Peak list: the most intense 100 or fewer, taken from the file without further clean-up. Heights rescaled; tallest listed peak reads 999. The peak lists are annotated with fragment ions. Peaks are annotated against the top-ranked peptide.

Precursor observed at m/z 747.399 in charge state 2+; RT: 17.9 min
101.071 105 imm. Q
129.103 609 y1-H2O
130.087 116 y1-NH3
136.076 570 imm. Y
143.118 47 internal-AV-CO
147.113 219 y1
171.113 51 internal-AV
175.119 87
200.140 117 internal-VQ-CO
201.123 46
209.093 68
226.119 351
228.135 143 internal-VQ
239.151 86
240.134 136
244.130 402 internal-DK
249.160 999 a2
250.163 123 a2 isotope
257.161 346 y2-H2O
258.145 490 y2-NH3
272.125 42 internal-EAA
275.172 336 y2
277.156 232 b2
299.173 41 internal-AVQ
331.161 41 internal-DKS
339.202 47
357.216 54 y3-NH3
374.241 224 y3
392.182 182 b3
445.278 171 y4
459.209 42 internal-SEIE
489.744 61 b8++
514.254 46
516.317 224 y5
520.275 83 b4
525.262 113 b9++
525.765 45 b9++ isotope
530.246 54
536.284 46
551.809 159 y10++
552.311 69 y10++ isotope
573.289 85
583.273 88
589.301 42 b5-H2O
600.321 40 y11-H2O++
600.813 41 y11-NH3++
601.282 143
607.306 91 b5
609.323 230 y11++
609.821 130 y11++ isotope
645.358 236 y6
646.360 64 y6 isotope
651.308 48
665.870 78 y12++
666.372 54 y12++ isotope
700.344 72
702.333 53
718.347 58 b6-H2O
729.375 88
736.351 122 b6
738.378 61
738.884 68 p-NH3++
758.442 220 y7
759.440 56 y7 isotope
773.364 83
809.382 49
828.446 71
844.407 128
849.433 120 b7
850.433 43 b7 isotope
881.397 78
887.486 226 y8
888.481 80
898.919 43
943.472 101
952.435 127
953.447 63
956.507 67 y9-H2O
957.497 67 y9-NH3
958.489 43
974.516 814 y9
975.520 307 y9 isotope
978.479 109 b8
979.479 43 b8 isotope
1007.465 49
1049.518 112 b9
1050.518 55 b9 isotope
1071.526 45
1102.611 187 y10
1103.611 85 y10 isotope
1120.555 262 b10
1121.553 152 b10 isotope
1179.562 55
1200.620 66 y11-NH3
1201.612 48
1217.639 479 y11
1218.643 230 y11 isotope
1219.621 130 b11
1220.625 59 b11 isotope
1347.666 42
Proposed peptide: YIDKSEIEAAVQK (secure, 99%)
Modifications: none; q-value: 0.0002; Source protein: Macrodomain Ter protein (matP, Q9KS02); Organism: Vibrio cholerae
Apparently also in the isolation window: ISNGGLATEDFGNAK (2+, m/z 747.36): b2 at 201.123, y5 at 536.284, y6 at 651.308, y8 at 881.397, y9 at 952.435, y12 at 1179.562

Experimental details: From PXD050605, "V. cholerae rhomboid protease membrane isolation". Taxon: Vibrio cholerae O1 biovar El Tor str. N16961. Conditions of this sample: strain: N16961; material: membrane fraction; fraction: gel band 10. The digestion used trypsin. Analysis was carried out on Orbitrap Fusion Lumos.